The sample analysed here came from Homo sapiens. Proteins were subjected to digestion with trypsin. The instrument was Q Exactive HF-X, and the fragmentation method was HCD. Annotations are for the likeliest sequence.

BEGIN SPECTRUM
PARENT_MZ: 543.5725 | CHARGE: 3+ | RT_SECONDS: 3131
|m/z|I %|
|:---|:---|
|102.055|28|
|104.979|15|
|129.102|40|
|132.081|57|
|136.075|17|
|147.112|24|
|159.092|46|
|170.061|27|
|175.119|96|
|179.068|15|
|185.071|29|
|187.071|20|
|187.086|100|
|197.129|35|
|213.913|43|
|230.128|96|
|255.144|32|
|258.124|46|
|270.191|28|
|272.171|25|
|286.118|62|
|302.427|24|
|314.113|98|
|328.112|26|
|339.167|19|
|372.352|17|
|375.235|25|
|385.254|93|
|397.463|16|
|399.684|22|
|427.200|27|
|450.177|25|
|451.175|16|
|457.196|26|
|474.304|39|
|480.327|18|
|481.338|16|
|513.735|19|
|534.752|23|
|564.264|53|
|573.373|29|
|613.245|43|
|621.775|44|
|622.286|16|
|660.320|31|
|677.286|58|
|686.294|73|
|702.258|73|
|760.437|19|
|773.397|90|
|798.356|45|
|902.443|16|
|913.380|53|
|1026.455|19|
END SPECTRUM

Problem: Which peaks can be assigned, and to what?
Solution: [(175.119, "y1 +R"), (450.177, "y3 +C(cam)D"), (613.245, "y4 +Y"), (798.356, "y5 +K(cam)"), (399.684, "y5^2+"), (913.380, "y6 +D"), (457.196, "y6^2+"), (1026.455, "y7 +L"), (513.735, "y7^2+"), (564.264, "y8^2+ +T"), (621.775, "y9^2+ +D"), (686.294, "y10^2+ +E"), (258.124, "b2 +AW"), (677.286, "y10-H2O^2+"), (230.128, "a2"), (102.055, "immonium E"), (136.075, "immonium Y"), (159.092, "immonium W")]

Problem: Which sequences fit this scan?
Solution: AWEDTLDK(cam)YC(cam)DR - strong

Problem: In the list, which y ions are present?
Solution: y1, y3, y4, y5, y6, y7, y8, y9 and y10.